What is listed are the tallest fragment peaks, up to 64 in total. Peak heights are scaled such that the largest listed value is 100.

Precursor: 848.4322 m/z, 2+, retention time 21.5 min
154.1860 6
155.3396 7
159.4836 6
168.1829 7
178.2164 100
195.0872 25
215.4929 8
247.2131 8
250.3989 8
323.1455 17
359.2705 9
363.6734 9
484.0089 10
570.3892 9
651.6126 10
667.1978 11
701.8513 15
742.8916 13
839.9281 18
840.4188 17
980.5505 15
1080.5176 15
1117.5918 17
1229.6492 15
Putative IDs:
- GHQQQHGLGHGHKFK 0.90
Formula: C74H110N28O19
Calculated mass: 1694.8502 Da
Precursor error: -0.2 ppm
Matched intensity: 36%
Bonds covered: 6 of 14
Residues whose order the peaks leave open: G1-H2, G7-H10, G11-K13, F14-K15
Assigned peaks: 195.0872 b2+, 323.1455 b3+, 701.8513 b13++, 742.8916 y13-NH3++, 839.9281 parent-NH3++, 980.5505 y9+, 1080.5176 b10+, 1117.5918 y10+

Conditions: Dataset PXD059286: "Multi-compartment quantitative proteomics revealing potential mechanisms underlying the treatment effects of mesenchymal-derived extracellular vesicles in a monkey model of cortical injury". Sample: Macaca mulatta. Aged female rhesus monkeys received a cortical injury to the hand area of primary motor cortex and were given intravenous vehicle (PBS) or mesenchymal stromal cell-derived extracellular vesicles; brain tissue, CSF and plasma proteomes were profiled over time. These runs are depleted plasma collected 14 days after injury, before the second infusion, from six monkeys. Recorded for this sample: material: depleted plasma; health: cortical injury of primary motor cortex; time: 14 days after injury (before second infusion). Proteins were subjected to digestion with trypsin. The spectra come from Orbitrap Fusion Lumos, and fragmentation was by HCD.